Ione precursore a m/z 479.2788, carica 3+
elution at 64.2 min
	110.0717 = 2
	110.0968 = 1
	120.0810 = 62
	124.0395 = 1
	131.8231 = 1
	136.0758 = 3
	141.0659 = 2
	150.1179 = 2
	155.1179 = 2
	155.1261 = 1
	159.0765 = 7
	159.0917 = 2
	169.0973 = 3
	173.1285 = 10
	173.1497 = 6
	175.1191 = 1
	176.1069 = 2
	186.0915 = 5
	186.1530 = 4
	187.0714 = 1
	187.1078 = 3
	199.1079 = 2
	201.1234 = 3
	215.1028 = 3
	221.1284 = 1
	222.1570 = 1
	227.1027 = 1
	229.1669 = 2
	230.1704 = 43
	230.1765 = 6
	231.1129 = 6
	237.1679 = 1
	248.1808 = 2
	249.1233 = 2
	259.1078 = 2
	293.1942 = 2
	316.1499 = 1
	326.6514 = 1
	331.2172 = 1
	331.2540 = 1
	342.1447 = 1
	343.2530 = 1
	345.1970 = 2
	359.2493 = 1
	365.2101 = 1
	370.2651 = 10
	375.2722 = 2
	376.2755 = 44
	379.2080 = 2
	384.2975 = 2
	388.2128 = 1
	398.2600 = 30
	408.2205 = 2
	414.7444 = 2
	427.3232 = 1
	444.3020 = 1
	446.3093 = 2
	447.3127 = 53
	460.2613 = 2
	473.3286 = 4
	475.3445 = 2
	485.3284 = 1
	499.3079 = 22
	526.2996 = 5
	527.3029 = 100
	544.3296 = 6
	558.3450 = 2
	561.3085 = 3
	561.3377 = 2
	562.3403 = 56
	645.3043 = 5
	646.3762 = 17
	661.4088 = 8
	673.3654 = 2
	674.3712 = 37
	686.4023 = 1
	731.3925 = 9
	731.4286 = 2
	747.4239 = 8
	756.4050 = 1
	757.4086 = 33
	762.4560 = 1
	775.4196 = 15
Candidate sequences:
* [TMT6plex]-PAEFTVDAK[TMT6plex] - 99%
Chemical formula: C60[13C]8H108N12[15N]2O19 | Theoretical neutral mass: 1434.8124 Da | Precursor mass error: +1.5 ppm | Cleavages seen: 7 of 8 | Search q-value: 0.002 | Protein match: Filamin-A (FLNA, P21333) | Taxon: Homo sapiens | Precursor neutral mass: 1434.815 Da
What each peak is: 376.2755 y1 | 447.3127 y2 | 562.3403 y3 | 661.4088 y4 | 762.4560 y5 | 398.2600 b2 | 527.3029 b3 | 674.3712 b4 | 775.4196 b5 | 359.2493 y1-NH3 | 544.3296 y3-H2O | 757.4086 b5-H2O | 370.2651 a2 | 499.3079 a3 | 646.3762 a4 | 747.4239 a5 | 159.0765 int. DA-CO | 173.1285 int. TV-CO | 187.0714 int. DA | 187.1078 int. VD-CO | 201.1234 int. TV | 215.1028 int. VD | 221.1284 int. FT-CO | 231.1129 int. FT-H2O | 249.1233 int. FT | 316.1499 int. TVD | 120.0810 imm F | 230.1704 tag ion

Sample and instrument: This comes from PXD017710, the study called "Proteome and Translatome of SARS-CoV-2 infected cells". Taxonomy: Homo sapiens. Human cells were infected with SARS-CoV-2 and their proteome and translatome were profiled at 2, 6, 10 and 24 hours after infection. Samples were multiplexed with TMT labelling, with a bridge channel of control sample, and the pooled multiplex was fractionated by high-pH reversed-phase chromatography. Conditions of this sample: run type: fraction series; material: cells; fraction: 3. Protease for the digest: trypsin. MS2 spectra: HCD, acquired on Q Exactive HF.